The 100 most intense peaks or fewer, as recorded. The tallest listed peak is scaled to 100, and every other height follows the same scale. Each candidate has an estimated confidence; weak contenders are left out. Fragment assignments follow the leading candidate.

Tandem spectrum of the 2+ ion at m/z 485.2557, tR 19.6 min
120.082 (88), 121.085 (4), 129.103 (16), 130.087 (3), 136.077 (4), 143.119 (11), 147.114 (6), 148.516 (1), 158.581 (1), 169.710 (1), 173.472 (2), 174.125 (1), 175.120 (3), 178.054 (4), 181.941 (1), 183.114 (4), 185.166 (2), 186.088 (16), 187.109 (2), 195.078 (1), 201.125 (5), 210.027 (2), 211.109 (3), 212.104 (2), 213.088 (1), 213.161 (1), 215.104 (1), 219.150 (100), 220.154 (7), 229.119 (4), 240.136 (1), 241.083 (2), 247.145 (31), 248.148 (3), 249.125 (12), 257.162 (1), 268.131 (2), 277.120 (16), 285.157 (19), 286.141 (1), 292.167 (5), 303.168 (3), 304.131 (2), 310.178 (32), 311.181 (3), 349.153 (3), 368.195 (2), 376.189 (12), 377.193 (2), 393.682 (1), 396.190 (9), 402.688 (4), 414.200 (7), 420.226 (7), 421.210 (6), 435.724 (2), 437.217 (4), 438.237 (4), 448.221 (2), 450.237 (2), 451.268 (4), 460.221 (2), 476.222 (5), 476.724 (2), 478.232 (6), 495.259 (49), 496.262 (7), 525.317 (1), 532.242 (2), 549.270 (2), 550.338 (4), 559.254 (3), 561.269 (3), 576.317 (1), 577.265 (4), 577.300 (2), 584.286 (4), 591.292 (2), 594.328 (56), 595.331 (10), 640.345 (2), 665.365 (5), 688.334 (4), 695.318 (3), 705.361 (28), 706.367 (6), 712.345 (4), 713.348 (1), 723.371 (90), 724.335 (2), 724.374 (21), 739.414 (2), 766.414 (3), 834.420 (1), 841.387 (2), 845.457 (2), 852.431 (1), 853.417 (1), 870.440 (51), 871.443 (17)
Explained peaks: 147.11 (y1+), 310.18 (y2+), 438.24 (y3+), 495.26 (y4+), 594.33 (y5+), 723.37 (y6+), 870.44 (y7+), 435.72 (y7++), 247.15 (b2+), 376.19 (b3+), 129.10 (y1-H2O+), 130.09 (y1-NH3+), 292.17 (y2-H2O+), 420.23 (y3-H2O+), 421.21 (y3-NH3+), 478.23 (y4-NH3+), 577.30 (y5-NH3+), 705.36 (y6-H2O+), 852.43 (y7-H2O+), 853.42 (y7-NH3+), 219.15 (a2+), 186.09 (internal-GQ), 201.13 (internal-EV-CO), 211.11 (internal-EV-H2O), 229.12 (internal-EV), 249.13 (internal-FE-CO), 268.13 (internal-EVG-H2O), 277.12 (internal-FE), 285.16 (internal-VGQ), 286.14 (internal-EVG), 349.15 (internal-GQY), 414.20 (internal-EVGQ), 448.22 (internal-VGQY), 120.08 (imm F), 136.08 (imm Y), 121.09 (imm F M+1), 220.15 (a2+ M+1), 248.15 (b2+ M+1), 311.18 (y2+ M+1), 377.19 (b3+ M+1), 496.26 (y4+ M+1), 595.33 (y5+ M+1), 706.37 (y6-H2O+ M+1), 724.37 (y6+ M+1), 871.44 (y7+ M+1)
Assignment: VFEVGQYK (very high)
PTMs: none; Elemental formula: C46H68N10O13; Theoretical neutral mass: 968.4967 Da; Precursor mass error: +0.1 ppm; Intensity explained: 84%; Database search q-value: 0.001; Protein match: Trigger factor (tig, Q1PW16); Protein positions: 118-125; Neutral mass: 968.497 Da

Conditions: Sample organism: Candidatus Kuenenia stuttgartensis. Conditions of this sample: run type: fraction series; strain: CSTR1; material: cell extract; extract: size exclusion fraction F17 (0.5 mL); fraction: F17. Enzyme: trypsin. The fragmentation method was HCD, and the measurements were made on Orbitrap Fusion.